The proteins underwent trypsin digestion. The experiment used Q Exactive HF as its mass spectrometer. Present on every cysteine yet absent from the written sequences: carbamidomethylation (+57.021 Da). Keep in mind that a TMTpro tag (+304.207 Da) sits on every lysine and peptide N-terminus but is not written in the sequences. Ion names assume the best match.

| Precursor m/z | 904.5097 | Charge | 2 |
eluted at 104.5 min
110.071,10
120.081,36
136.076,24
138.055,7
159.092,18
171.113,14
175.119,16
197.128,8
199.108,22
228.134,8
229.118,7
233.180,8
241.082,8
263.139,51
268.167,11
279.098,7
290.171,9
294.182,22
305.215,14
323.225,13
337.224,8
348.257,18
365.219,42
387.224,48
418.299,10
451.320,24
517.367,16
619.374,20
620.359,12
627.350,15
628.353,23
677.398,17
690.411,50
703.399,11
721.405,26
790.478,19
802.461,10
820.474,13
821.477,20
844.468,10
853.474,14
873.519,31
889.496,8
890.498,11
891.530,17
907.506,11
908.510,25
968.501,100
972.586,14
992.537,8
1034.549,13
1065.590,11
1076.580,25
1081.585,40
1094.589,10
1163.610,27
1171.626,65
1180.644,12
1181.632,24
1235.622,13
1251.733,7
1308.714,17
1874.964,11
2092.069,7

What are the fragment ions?
immonium Y at 136.076; y2-18 at 171.113; y3 at 290.171; intact tag at 305.215; y4 at 387.224; b3 at 619.374; b4 at 690.411; b5 at 853.474; b6 at 968.501; b7 at 1081.585; y11-18 at 1171.626; b8 at 1180.644; b9 at 1308.714

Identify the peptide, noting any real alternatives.
SNLAYDIVQLPTGL (confidence 0.99)